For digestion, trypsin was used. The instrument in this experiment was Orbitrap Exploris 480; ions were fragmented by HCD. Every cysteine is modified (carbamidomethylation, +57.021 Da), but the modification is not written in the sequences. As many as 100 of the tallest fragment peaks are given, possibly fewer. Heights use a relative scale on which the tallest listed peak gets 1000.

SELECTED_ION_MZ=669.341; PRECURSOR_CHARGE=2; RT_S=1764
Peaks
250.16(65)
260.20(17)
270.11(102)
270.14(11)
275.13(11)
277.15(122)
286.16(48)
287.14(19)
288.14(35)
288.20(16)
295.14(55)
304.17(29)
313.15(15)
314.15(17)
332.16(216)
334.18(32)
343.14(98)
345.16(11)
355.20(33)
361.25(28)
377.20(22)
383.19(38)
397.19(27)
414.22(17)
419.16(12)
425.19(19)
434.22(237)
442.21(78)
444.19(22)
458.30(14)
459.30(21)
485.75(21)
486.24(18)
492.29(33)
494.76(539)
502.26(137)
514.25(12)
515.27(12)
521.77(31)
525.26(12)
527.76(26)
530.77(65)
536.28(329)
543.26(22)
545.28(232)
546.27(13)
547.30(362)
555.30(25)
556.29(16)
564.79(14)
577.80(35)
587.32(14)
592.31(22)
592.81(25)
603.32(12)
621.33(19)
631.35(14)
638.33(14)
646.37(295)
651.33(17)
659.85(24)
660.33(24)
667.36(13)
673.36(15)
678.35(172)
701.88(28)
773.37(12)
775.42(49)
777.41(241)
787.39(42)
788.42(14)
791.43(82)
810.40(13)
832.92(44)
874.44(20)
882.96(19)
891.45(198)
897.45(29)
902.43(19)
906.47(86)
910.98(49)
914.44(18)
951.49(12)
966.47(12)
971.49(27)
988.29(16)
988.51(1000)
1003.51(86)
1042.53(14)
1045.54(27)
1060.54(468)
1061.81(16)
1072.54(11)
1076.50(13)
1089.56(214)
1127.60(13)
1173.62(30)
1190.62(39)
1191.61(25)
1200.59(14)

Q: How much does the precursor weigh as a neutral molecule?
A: Multiplying (m/z − 1.00728) by 2 gives a neutral mass of 1336.667 Da.

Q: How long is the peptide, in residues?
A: Residue count: 12.

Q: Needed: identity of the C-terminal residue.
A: The residue is arginine (R).

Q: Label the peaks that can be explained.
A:
- 332.16: b(3)-H2O
- 343.14: internal-PNM
- 345.16: internal-NMV
- 377.20: y(3)
- 434.22: y(4)
- 442.21: internal-PNMV
- 444.19: internal-TPNM
- 486.24: y(9)-NH3^2
- 494.76: y(9)^2
- 536.28: y(10)-H2O^2
- 543.26: b(5)-H2O
- 545.28: y(10)^2
- 547.30: y(5)
- 555.30: internal-PNMVL
- 646.37: y(6)
- 660.33: precursor-H2O^2
- 773.37: b(7)-H2O
- 777.41: y(7)
- 874.44: y(8)-NH3
- 891.45: y(8)
- 988.51: y(9)
- 1072.54: y(10)-NH3
- 1089.56: y(10)

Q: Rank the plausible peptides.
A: FTTPNMVLGMAR
Confidence in the match: 99%

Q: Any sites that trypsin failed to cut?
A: It has none.